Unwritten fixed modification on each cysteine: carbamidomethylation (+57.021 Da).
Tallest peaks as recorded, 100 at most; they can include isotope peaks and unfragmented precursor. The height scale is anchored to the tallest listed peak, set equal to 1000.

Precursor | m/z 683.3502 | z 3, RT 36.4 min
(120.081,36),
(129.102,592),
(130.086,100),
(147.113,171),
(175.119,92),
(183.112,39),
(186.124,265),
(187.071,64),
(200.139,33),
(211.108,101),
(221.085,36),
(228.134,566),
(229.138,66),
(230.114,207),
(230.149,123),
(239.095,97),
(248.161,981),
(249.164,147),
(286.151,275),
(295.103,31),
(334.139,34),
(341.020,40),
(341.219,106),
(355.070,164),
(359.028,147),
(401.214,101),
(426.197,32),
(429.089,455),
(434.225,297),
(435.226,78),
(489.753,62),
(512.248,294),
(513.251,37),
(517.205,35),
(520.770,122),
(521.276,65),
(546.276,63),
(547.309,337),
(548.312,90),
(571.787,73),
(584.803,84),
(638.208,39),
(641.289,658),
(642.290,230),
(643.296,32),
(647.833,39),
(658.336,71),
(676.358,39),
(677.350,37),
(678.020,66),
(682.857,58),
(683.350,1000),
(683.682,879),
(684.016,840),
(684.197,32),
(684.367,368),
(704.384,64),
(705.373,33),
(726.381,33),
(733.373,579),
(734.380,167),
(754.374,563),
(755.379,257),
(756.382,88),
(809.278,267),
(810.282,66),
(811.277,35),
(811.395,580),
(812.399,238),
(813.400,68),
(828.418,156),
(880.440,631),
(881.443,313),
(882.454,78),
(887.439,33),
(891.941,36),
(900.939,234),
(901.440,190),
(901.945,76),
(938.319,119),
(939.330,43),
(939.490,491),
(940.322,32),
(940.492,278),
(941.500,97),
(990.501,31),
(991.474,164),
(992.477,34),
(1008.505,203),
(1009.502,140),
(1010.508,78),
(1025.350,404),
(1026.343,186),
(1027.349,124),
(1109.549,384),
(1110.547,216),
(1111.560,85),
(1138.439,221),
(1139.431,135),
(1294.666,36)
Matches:
1) REPEELGKTQFGEIGETK, probability 99%
Modified residues: none
Chemical formula: C88H142N24O32
Monoisotopic mass: 2047.0222 Da
Share of listed intensity explained: 75%
Bonds covered: 14 of 17
Source protein: Outer dynein arm-docking complex subunit 4 (ODAD4, Q96NG3)
Residues: 644-661
Protein's organism: Homo sapiens
Order not shown by the fragments: R1-E2, P3-E4, G15-E16
Ion assignments: 120.081 [imm(F)] | 129.102 [y1-H2O] | 130.086 [y1-NH3] | 147.113 [y1] | 186.124 [int. GK] | 187.071 [int. GE] | 230.114 [int. TQ] | 230.149 [y2-H2O] | 248.161 [y2] | 249.164 [y2 isotope] | 286.151 [b2] | 334.139 [int. FGE] | 434.225 [y4] | 435.226 [y4 isotope] | 512.248 [b4] | 513.251 [b4 isotope] | 520.770 [b9^2+] | 521.276 [b9^2+ isotope] | 546.276 [y10-H2O^2+] | 547.309 [y5] | 548.312 [y5 isotope] | 584.803 [b10^2+] | 641.289 [b5] | 642.290 [b5 isotope] | 643.296 [b5 2nd isotope] | 647.833 [y12^2+] | 658.336 [b11^2+] | 676.358 [y6] | 677.350 [precursor-H2O^3+] | 683.350 [precursor^3+] | 683.682 [precursor^3+ isotope] | 684.016 [precursor^3+ 2nd isotope] | 704.384 [y13^2+] | 726.381 [a6] | 733.373 [y7] | 734.380 [y7 isotope] | 754.374 [b6] | 755.379 [b6 isotope] | 756.382 [b6 2nd isotope] | 811.395 [b7] | 812.399 [b7 isotope] | 813.400 [b7 2nd isotope] | 880.440 [y8] | 881.443 [y8 isotope] | 891.941 [b16-H2O^2+] | 900.939 [b16^2+] | 901.440 [b16^2+ isotope] | 901.945 [b16^2+ 2nd isotope] | 939.490 [b8] | 940.492 [b8 isotope] | 941.500 [b8 2nd isotope] | 991.474 [y9-NH3] | 992.477 [y9-NH3 isotope] | 1008.505 [y9] | 1009.502 [y9 isotope] | 1010.508 [y9 2nd isotope] | 1109.549 [y10] | 1110.547 [y10 isotope] | 1111.560 [y10 2nd isotope] | 1294.666 [y12]

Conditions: Organism(s): Homo sapiens. Protease used: trypsin. Fragmentation type: HCD.